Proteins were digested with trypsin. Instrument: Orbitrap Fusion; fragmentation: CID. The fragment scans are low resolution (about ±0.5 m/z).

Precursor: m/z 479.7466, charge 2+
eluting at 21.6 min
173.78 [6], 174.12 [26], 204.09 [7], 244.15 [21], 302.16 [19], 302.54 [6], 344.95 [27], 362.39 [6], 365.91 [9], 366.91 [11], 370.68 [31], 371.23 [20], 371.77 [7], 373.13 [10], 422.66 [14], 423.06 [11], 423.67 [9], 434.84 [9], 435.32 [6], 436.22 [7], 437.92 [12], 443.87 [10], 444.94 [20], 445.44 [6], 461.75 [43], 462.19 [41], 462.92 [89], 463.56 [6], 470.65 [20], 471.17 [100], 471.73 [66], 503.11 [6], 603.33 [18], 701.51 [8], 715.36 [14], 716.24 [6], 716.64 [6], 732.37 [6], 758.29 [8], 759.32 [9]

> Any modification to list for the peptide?
No modification to report.

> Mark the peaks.
- 244.15: y2 +PK
- 758.29: y7
- 503.11: b5
- 715.36: b7 +PD
- 471.17: parent-H2O²⁺
- 471.73: parent-NH3²⁺
- 716.24: b7+i

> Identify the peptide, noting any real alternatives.
ISNSTPDPK (95%)

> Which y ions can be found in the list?
y2 and y7.

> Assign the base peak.
The ion parent-H2O²⁺ accounts for m/z 471.17: the whole peptide after loss of water.

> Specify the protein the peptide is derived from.
RAF-like serine/threonine-protein kinase 24 (RAF24, O64768), residues 608 to 616 (other genes whose proteins hold it: 3).